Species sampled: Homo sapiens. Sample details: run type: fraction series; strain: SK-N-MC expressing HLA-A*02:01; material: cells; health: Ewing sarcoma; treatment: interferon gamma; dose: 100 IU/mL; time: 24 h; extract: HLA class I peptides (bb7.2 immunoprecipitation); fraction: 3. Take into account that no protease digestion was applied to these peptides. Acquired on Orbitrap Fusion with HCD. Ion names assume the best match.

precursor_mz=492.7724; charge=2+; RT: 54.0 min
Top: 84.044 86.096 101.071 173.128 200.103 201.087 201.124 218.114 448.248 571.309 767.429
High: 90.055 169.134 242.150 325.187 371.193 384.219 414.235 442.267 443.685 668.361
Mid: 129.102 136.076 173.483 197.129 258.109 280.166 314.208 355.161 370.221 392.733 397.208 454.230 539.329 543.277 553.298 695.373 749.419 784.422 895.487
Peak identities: {"a2": 173.128, "b7": 767.429, "b5": 571.309, "immonium Q": 101.071, "immonium E-H2O": 84.044, "y2": 218.114, "b2": 201.124, "y2-H2O": 200.103, "y2-NH3": 201.087, "immonium L/I": 86.096, "y4": 414.235, "LQ internal": 242.150, "b6": 668.361, "LQE internal": 371.193, "b4": 442.267, "PVQ internal": 325.187, "PV-CO internal": 169.134, "y1": 90.055, "b3": 314.208, "b5-H2O": 553.298, "QE internal": 258.109, "y5": 543.277, "PV internal": 197.129, "QEPV internal": 454.230, "y4-NH3": 397.208, "QEP internal": 355.161, "y7": 784.422, "b7-H2O": 749.419, "b8": 895.487}
Suggested sequence: TVLQEPVQA
P(correct): 0.99
Precursor mass error: +1.5 ppm
Backbone bonds with an ion: 7 of 8
Protein: Cell division cycle protein 27 homolog (CDC27, P30260)
Location: 2-10
Measured neutral mass: 983.530 Da
Order taken from the database: T1-V2